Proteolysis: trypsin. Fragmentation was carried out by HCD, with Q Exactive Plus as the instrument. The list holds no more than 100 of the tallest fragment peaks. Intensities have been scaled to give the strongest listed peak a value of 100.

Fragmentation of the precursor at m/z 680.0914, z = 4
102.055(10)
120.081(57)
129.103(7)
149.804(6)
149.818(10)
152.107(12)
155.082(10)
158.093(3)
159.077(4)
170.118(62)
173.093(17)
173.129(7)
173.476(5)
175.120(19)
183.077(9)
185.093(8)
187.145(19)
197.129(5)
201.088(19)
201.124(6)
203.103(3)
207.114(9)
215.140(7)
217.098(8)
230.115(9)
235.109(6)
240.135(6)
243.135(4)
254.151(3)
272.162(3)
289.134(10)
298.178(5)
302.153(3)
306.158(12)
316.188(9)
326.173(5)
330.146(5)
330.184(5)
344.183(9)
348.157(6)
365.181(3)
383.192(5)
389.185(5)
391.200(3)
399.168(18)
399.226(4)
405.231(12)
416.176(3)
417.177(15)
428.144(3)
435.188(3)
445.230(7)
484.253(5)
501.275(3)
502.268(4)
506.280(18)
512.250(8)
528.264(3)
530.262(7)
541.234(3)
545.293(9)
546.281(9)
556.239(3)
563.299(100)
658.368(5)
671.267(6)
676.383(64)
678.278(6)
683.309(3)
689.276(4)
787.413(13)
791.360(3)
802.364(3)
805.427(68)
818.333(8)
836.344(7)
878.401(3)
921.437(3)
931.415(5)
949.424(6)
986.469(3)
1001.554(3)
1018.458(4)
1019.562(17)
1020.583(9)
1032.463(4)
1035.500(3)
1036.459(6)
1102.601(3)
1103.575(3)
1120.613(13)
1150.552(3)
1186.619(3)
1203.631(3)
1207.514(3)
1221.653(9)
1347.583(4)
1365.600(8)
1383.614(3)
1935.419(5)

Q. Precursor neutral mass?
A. The neutral mass is 2716.336 Da, from (m/z − 1.00728) × 4.

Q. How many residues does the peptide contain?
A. 24 residues.

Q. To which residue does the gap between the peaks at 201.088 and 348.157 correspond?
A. The gap amounts to 147.069; the matching residue is phenylalanine (F) at residue mass 147.068.

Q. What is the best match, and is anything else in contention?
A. {"EAFSLFDKDGDGTITTK(hib)ELGTVMR": "90%"}

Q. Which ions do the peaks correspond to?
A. 102.055: a1, 120.081: immonium F, 158.093: y1-NH3, 159.077: int GT, 173.093: a2, 173.129: int SL-CO, 175.120: y1, 183.077: b2-H2O, 185.093: int TT-H2O, 187.145: int TI-CO, 197.129: int TI-H2O, 201.088: b2, 201.124: int SL, 203.103: int TT, 207.114: int FS-CO, 215.140: int TI, 217.098: int FS-H2O, 235.109: int FS, 243.135: int EL, 254.151: int GTI-H2O, 272.162: int GTI, 289.134: y2-NH3, 298.178: int TK(hib)-H2O, 306.158: y2, 316.188: int TK(hib), 326.173: int K(hib)E-H2O, 330.146: b3-H2O, 330.184: y6-NH3++, 344.183: int K(hib)E, 348.157: b3, 389.185: int GTVM, 391.200: int FDK, 405.231: y3, 416.176: int DKDG, 417.177: b4-H2O, 435.188: b4, 445.230: int TK(hib)E, 501.275: y8-H2O++, 506.280: y4, 530.262: b5-H2O, 545.293: y5-H2O, 546.281: y5-NH3, 563.299: y5, 658.368: y6-H2O, 676.383: y6, 683.309: b13-H2O++, 787.413: y7-H2O, 805.427: y7, 921.437: b8-NH3, 1001.554: y8-H2O, 1019.562: y8, 1036.459: b9-NH3, 1102.601: y9-H2O, 1103.575: y9-NH3, 1120.613: y9, 1203.631: y10-H2O, 1221.653: y10, 1365.600: b13-H2O, 1383.614: b13

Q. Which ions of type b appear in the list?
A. b2, b3, b4 and b13.

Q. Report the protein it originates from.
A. Calmodulin-1 (Calm1, P0DP26), residues 15 to 38 (not unique: other genes encoding it, 1).

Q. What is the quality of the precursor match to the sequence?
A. The deviation from the calculated m/z of 680.0889 is +3.7 ppm.